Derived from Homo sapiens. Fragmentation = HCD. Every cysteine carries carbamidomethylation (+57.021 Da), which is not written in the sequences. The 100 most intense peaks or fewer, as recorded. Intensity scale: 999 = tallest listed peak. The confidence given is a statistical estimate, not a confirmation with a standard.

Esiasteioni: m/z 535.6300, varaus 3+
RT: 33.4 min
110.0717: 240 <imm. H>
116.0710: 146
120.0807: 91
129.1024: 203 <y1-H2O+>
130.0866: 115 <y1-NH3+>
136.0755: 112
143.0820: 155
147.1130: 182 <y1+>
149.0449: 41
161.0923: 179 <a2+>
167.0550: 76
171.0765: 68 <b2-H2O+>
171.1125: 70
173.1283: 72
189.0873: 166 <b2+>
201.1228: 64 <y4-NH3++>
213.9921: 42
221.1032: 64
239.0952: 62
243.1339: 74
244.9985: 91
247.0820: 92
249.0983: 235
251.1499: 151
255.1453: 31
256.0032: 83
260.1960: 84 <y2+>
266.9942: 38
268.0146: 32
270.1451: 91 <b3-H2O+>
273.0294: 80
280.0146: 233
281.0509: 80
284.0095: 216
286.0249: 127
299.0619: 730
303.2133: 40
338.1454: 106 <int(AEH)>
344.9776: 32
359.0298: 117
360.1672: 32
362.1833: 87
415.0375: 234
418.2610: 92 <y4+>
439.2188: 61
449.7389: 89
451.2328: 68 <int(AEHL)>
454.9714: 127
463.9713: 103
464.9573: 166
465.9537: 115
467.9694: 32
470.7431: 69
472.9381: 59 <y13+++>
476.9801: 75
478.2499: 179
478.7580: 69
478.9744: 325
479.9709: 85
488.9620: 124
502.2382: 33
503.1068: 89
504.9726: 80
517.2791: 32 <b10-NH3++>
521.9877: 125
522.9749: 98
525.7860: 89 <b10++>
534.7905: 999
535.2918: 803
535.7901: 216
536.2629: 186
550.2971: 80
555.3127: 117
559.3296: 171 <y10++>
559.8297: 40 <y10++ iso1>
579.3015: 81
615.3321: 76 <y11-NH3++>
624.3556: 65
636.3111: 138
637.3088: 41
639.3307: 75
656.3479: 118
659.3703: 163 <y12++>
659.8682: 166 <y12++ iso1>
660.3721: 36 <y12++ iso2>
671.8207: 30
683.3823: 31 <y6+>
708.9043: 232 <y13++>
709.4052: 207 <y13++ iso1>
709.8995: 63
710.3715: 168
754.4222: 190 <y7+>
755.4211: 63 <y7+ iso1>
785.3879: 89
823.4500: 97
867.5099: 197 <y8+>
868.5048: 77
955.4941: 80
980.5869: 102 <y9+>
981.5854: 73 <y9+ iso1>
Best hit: STVAEHLIAQHSAIK
How sure: near certain, 99%
Modifications: none; Elemental formula: C70H117N21O22; Calculated mass: 1603.8682 Da; Precursor error: -0.0 ppm; Share of listed intensity explained: 28%; Bond coverage: 11 of 14; From protein: COP9 signalosome complex subunit 6 (COPS6, Q7L5N1); Species: Homo sapiens; Precursor neutral mass: 1603.868 Da; Residues the ladder does not order: S1-T2, A4-E5, S12-A13